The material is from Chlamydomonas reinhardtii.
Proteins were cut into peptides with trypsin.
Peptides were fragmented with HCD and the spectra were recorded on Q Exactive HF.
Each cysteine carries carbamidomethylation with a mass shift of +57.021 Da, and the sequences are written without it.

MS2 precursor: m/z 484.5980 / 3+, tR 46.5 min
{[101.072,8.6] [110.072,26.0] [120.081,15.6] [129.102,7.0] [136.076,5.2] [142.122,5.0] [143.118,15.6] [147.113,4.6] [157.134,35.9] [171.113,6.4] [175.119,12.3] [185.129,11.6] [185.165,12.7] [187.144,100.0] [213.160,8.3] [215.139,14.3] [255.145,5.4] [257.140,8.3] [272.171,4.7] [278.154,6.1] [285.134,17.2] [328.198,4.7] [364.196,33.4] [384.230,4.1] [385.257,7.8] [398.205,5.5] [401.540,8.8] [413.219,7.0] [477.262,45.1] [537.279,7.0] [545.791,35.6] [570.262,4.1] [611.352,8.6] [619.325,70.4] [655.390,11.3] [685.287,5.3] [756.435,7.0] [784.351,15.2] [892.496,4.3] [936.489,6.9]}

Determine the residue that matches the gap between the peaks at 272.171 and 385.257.
A residue mass of 113.084, that of leucine or isoleucine (L/I), matches the observed gap of 113.086.

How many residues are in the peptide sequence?
A total of 12 residues.

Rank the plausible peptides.
TIFHGERPELPR
Reliability: 99%

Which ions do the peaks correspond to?
H immonium = 110.072 | F immonium = 120.081 | y(1) = 175.119 | a(2) = 187.144 | b(2) = 215.139 | y(2)-NH3 = 255.145 | int. FH-CO = 257.140 | y(2) = 272.171 | int. FH = 285.134 | y(9)^3 = 364.196 | y(6)^2 = 384.230 | y(3) = 385.257 | y(10)^3 = 413.219 | y(8)^2 = 477.262 | y(9)-NH3^2 = 537.279 | y(9)^2 = 545.791 | y(5) = 611.352 | y(10)^2 = 619.325 | y(8)-NH3 = 936.489